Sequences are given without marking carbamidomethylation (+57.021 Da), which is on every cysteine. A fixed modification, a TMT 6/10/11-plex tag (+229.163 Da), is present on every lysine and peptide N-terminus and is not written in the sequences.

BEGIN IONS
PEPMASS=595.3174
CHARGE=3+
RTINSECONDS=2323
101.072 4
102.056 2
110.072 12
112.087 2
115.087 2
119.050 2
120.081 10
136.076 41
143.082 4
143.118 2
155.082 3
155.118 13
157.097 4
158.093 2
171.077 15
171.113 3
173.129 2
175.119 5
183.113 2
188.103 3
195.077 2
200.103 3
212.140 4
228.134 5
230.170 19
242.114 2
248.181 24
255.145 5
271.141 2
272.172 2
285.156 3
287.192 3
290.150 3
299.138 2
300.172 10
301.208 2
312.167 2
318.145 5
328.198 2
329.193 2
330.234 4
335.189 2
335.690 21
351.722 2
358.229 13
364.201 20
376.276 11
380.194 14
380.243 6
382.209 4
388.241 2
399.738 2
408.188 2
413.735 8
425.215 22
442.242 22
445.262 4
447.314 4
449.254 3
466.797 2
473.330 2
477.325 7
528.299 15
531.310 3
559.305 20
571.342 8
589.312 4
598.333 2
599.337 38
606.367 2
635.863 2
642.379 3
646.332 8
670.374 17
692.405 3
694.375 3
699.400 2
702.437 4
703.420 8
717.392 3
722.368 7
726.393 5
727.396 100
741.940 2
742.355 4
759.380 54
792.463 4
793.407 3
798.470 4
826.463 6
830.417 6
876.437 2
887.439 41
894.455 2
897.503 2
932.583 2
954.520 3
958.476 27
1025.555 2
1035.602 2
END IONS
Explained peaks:
* 112.087 = imm(R-NH3)
* 115.087 = int. AA-CO
* 120.081 = imm(F)
* 143.082 = int. AA
* 143.118 = int. VA-CO
* 155.082 = int. GP
* 157.097 = int. GV
* 158.093 = y1-NH3
* 171.077 = int. P(+15.99)G
* 171.113 = int. VA
* 175.119 = y1
* 200.103 = int. GAA
* 228.134 = int. AGV
* 230.170 = intact tag
* 242.114 = int. AP(+15.99)G
* 255.145 = y2-NH3
* 272.172 = y2
* 285.156 = int. GVAG
* 287.192 = b1
* 299.138 = int. GAP(+15.99)G
* 312.167 = y3-NH3
* 318.145 = int. P(+15.99)GF
* 329.193 = y3
* 330.234 = a2
* 358.229 = b2
* 380.194 = y7^2+
* 425.215 = y4-NH3
* 442.242 = y4
* 528.299 = b4
* 571.342 = a5
* 589.312 = y5
* 599.337 = b5
* 642.379 = a6
* 646.332 = y6
* 670.374 = b6
* 699.400 = a7
* 727.396 = b7
* 742.355 = y7-NH3
* 759.380 = y7
* 798.470 = a8
* 826.463 = b8
* 830.417 = y8
* 887.439 = y9
* 897.503 = b9
* 954.520 = b10
* 958.476 = y10
* 1025.555 = b11
Matches: {"GAP(+15.99)GAAGVAGAP(+15.99)GFP(+15.99)GPR": "75%"}

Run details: Derived from Oreochromis niloticus niloticus. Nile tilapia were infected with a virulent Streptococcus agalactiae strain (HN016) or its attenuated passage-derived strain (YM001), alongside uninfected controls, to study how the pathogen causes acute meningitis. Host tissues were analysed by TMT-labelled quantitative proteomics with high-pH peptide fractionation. Recorded for this sample: fraction: 5. Protease used: trypsin. MS2 spectra: HCD, acquired on Q Exactive.